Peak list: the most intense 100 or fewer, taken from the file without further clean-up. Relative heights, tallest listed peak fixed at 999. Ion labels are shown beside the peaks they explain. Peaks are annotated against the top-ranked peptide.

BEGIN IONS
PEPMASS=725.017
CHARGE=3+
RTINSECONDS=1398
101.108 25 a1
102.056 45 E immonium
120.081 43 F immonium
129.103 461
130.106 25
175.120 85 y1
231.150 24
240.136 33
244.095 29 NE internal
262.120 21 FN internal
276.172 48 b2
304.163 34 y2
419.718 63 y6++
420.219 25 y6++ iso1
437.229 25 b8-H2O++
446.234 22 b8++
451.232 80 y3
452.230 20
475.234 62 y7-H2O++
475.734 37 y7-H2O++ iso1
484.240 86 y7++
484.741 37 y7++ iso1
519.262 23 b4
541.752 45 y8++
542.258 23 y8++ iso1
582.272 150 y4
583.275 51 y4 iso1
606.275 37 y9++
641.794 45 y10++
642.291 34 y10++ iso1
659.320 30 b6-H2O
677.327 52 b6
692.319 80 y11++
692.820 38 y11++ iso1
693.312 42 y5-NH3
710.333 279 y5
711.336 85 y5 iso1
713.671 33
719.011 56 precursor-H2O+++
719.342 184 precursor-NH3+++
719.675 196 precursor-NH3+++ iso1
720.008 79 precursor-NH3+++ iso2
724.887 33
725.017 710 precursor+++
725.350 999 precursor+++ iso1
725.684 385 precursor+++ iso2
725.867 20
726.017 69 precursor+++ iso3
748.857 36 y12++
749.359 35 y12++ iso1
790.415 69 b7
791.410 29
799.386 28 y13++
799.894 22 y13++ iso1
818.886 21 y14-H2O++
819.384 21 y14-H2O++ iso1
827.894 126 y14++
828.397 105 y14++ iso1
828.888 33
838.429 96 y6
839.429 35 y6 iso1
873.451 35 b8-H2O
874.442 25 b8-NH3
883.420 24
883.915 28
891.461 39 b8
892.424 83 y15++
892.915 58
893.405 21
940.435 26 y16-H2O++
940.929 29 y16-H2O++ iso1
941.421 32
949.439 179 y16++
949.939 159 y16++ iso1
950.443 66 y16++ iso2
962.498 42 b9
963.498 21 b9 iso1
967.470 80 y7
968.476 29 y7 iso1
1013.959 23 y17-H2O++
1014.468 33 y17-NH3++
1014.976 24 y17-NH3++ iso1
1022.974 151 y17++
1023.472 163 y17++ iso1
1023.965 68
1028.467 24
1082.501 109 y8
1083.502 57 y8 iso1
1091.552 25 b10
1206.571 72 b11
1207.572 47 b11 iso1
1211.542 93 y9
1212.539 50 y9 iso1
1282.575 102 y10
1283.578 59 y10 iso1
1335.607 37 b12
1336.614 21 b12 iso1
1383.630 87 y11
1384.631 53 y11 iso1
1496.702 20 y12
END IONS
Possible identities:
1) KFNEGTLTAEDEKQMFER: 99%
Modifications: none; Formula: C93H145N25O33S; Calculated mass: 2172.0157 Da; Share of listed intensity explained: 88%; Protein match: Formylmethanofuran dehydrogenase subunit E related protein (MMP0965, Q6LYM5); Taxon: Methanococcus maripaludis; Neutral mass: 2172.029 Da

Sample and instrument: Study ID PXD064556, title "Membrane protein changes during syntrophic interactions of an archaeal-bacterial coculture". The study's record names Nitratidesulfovibrio vulgaris str. Hildenborough and Methanococcus maripaludis S2. The sample: material: whole cells; medium: CCMA medium, anaerobic, 37 °C; time: stationary phase. Cleavage enzyme: trypsin. Instrument and fragmentation method: Orbitrap Exploris 480, HCD.